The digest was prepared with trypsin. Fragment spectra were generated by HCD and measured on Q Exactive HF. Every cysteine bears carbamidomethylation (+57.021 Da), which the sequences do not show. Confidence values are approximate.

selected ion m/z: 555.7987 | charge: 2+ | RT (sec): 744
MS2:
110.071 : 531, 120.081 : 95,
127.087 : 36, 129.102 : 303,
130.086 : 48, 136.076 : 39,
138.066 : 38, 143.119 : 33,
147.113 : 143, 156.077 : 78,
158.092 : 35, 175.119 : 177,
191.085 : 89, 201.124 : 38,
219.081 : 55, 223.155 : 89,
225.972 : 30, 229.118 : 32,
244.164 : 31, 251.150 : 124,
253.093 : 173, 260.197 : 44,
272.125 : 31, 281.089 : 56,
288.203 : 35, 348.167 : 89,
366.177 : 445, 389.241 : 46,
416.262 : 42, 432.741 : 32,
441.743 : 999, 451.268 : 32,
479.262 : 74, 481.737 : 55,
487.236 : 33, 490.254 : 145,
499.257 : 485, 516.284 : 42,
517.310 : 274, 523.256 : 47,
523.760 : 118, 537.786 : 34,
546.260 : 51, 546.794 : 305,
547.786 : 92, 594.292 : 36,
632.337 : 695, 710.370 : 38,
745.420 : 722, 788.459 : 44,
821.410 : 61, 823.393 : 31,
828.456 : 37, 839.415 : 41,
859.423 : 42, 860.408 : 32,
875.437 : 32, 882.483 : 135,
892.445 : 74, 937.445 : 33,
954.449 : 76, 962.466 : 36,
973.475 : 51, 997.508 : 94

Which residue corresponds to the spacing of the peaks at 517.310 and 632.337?
The step is 115.027; aspartate (D) has residue mass 115.027 and matches it.

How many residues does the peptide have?
9 residues long.

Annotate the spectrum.
110.071: Imm-H | 158.092: y1-NH3 | 175.119: y1 | 201.124: a2 | 223.155: int. HL-CO | 229.118: b2 | 251.150: int. HL | 253.093: int. DH | 288.203: y2 | 366.177: b3 | 416.262: y3 | 432.741: y7-H2O++ | 441.743: y7++ | 451.268: a4 | 479.262: b4 | 490.254: y8-H2O++ | 499.257: y8++ | 517.310: y4 | 546.794: precursor-H2O++ | 594.292: b5 | 632.337: y5 | 745.420: y6 | 823.393: b7 | 882.483: y7 | 997.508: y8

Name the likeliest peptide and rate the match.
IDHLDTQIR
Probability: 99%
Lower-ranked matches: none

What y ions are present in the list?
y1, y2, y3, y4, y5, y6, y7 and y8.